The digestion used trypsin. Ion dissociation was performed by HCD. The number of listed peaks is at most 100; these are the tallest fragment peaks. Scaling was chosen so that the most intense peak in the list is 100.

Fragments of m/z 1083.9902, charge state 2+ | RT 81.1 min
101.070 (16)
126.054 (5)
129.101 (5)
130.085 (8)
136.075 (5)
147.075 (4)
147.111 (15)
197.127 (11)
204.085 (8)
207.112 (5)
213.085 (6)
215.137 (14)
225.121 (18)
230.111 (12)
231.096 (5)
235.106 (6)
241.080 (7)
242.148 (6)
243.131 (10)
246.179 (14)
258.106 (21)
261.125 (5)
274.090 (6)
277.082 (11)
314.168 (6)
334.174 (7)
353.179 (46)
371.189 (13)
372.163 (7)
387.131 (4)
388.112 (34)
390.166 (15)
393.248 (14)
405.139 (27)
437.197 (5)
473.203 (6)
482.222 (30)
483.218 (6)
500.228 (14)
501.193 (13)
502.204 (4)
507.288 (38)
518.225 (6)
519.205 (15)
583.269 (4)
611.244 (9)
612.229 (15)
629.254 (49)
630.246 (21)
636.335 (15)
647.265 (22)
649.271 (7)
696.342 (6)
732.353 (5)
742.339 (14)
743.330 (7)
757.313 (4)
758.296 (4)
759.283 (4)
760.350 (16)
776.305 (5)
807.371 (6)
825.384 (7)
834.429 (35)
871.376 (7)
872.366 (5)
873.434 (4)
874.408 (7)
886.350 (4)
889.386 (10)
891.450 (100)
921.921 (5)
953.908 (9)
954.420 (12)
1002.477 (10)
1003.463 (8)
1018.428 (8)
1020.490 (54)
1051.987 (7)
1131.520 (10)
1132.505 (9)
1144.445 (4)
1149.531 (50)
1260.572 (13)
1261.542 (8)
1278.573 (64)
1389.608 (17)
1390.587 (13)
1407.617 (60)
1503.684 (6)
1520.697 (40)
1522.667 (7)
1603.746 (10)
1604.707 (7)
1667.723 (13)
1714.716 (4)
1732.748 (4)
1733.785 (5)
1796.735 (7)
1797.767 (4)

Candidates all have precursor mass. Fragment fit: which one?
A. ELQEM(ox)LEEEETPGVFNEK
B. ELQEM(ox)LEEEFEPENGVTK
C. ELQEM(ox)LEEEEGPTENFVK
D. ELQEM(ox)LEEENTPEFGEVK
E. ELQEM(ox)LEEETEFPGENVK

It's C: ELQEM(ox)LEEEEGPTENFVK. Matched b and y ions per candidate: 16 for A, 15 for B, 20 for C, 16 for D and 15 for E.

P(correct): 0.99
Interpreted peaks:
ion	m/z
immonium Q	101.07
y1-H2O	129.10
y1-NH3	130.09
y1	147.11
int. TE-H2O	213.09
a2	215.14
b2-H2O	225.12
int. QE-CO	230.11
int. TE	231.10
int. LQ	242.15
b2	243.13
y2	246.18
int. QE	258.11
int. M(ox)L	261.13
int. EM(ox)	277.08
b3-H2O	353.18
b3	371.19
int. QEM(ox)-H2O	387.13
int. EM(ox)L	390.17
y3	393.25
int. QEM(ox)	405.14
b4-H2O	482.22
b4	500.23
y4	507.29
int. LQEM(ox)	518.23
int. EM(ox)LE	519.21
b5-CH4SO	583.27
b5-H2O	629.25
y5	636.34
b5	647.27
a6	732.35
b6-H2O	742.34
b6	760.35
y7	834.43
b7-H2O	871.38
b7-NH3	872.37
y8-H2O	873.43
b7	889.39
y8	891.45
y16-H2O^2	953.91
y9-H2O	1002.48
y9-NH3	1003.46
b8	1018.43
y9	1020.49
prec-CH4SO^2	1051.99
y10-H2O	1131.52
y10-NH3	1132.51
y10	1149.53
y11-H2O	1260.57
y11-NH3	1261.54
y11	1278.57
y12-H2O	1389.61
y12-NH3	1390.59
y12	1407.62
y13-NH3	1503.68
y13	1520.70
y14	1667.72